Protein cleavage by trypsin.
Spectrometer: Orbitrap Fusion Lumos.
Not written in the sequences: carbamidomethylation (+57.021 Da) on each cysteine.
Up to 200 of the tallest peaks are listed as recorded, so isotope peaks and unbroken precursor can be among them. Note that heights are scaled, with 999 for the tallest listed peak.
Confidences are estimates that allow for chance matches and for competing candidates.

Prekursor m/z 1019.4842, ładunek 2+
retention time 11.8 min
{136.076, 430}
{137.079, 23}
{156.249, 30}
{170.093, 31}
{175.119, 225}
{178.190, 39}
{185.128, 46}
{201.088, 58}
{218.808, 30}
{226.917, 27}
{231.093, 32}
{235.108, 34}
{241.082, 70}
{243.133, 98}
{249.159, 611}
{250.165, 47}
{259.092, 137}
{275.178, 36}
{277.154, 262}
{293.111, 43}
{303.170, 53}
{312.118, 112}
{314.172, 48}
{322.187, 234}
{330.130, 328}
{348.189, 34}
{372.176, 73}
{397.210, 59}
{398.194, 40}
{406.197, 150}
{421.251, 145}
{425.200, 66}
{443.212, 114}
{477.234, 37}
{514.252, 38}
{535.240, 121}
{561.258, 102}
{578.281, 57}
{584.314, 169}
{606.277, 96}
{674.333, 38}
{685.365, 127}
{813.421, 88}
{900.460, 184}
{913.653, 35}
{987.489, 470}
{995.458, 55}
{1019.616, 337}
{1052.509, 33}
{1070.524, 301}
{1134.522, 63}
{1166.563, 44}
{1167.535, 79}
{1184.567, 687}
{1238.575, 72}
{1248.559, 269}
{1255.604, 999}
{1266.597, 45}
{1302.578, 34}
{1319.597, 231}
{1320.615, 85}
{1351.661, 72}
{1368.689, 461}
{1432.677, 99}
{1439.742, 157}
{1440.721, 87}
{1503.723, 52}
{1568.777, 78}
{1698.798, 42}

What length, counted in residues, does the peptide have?
Peptide length = 17 residues.

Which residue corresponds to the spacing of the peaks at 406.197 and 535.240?
They sit 129.043 apart, and that matches glutamate (E) (residue mass 129.043).

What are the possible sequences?
YIEEALANM(ox)SSQTYVFR
Assignment confidence: 99%
Lower-ranked matches: none in contention

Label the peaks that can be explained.
y1 (175.12), y2 (322.19), y3 (421.25), y4 (584.31), y5 (685.37), y6 (813.42), y7 (900.46), y8 (987.49), y9 (1134.52), y10 (1248.56), y11 (1319.60), y12 (1432.68), y13 (1503.72), b2 (277.15), b3 (406.20), b4 (535.24), b5 (606.28), y9-CH4SO (1070.52), y10-CH4SO (1184.57), y11-CH4SO (1255.60), y11-NH3 (1302.58), y12-CH4SO (1368.69), y14-CH4SO (1568.78), a2 (249.16), a5 (578.28), int(AL) (185.13), int(EA) (201.09), int(EE-H2O) (241.08), int(IE) (243.13), int(EE) (259.09), int(EEA-H2O) (312.12), int(EAL) (314.17), int(EEA) (330.13), int(IEE) (372.18), int(IEEA) (443.21), Y immonium (136.08), Y immonium+i (137.08), a2+i (250.17)

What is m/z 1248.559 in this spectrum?
Peak m/z 1248.559 -> y10: the last 10 residues (NMSSQTYVFR), charge 1+.

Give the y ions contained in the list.
y1, y2, y3, y4, y5, y6, y7, y8, y9, y10, y11, y12 and y13.